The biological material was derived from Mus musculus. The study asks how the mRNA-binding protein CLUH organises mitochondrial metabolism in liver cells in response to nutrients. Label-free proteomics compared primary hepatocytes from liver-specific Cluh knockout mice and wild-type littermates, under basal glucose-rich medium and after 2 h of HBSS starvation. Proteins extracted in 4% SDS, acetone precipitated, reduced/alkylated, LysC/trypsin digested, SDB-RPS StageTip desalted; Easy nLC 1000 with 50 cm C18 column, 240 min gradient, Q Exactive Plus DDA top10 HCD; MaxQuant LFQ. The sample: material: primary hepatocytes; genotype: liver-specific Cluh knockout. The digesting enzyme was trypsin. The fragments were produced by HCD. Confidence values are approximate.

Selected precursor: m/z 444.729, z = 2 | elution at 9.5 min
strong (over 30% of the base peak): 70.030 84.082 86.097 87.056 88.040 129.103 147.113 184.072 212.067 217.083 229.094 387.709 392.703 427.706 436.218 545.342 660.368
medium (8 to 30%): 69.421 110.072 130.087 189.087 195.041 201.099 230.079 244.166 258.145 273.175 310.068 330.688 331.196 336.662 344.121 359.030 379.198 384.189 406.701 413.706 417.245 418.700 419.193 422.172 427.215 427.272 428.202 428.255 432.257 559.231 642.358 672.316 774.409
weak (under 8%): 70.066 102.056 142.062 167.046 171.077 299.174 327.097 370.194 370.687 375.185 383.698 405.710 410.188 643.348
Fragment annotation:
ion	m/z
prec-17^2	436.218
a1	87.056
y6^2	387.709
D immonium	88.040
K-17 immonium	84.082
y4	545.342
L/I immonium	86.097
y5	660.368
y1-18	129.103
b2	229.094
b2-17	212.067
y1	147.113
y6-17^2	379.198
y1-17	130.087
y3	432.257
b3	344.121
y2-18	258.145
y4^2	273.175
a2	201.099
y5-18	642.358
internal ND	230.079
y5^2	330.688
y6	774.409
b3-17	327.097
E immonium	102.056
y5-17	643.348
Best match: NNDLREK
Probability correct: 99%
Modifications: none
Intensity explained: 60%
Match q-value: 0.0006
Order not fixed by the main ion series: R5-E6